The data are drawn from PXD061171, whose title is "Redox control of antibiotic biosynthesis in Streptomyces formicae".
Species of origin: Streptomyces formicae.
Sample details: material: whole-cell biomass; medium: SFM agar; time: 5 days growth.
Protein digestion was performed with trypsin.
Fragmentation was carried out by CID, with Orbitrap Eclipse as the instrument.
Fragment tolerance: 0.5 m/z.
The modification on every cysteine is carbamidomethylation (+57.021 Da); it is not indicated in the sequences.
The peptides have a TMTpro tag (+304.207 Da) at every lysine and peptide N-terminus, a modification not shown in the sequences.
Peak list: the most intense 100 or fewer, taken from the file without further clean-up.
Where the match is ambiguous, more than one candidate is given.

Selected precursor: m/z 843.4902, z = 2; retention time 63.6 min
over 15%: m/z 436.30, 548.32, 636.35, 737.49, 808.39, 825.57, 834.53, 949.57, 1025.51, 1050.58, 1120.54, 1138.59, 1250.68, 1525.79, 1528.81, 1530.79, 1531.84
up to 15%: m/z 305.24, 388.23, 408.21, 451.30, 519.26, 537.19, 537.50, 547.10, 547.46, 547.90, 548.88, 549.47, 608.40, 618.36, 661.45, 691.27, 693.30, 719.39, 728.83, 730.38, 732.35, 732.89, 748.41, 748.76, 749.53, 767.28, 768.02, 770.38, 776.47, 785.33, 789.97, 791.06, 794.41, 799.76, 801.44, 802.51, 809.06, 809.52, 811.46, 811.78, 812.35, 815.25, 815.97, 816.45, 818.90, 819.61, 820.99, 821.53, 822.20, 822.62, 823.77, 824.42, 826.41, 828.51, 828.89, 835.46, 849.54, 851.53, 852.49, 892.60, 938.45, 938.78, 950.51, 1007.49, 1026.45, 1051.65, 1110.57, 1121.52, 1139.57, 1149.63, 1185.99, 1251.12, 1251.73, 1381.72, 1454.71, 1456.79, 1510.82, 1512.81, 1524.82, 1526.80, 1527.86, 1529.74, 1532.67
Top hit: MTVTGGSSLPK - very high
Modifications: only the fixed ones
Elemental formula: C61[13C]14H130N14[15N]4O22S
Mass error: -1.2 ppm
Intensity explained: 57%
Bonds covered: 10 of 10
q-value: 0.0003
Protein: Chaperone protein DnaK (dnaK, A0ABY3WRG9)
Location: 475-485
Species: Streptomyces formicae
Interpreted peaks:
451.30  y1+
548.32  y2+
661.45  y3+
748.41  y4+
892.60  y6+
949.57  y7+
1050.58  y8+
1149.63  y9+
1250.68  y10+
436.30  b1+
537.19  b2+
636.35  b3+
737.49  b4+
794.41  b5+
851.53  b6+
938.45  b7+
1025.51  b8+
1138.59  b9+
519.26  b2-H2O+
618.36  b3-H2O+
719.39  b4-H2O+
776.47  b5-H2O+
1007.49  b8-H2O+
1120.54  b9-H2O+
408.21  a1+
608.40  a3+
1110.57  a9+
834.53  p-H2O++
852.49  b6+ iso1
950.51  y7+ iso1
1026.45  b8+ iso1
1051.65  y8+ iso1
1121.52  b9-H2O+ iso1
1139.57  b9+ iso1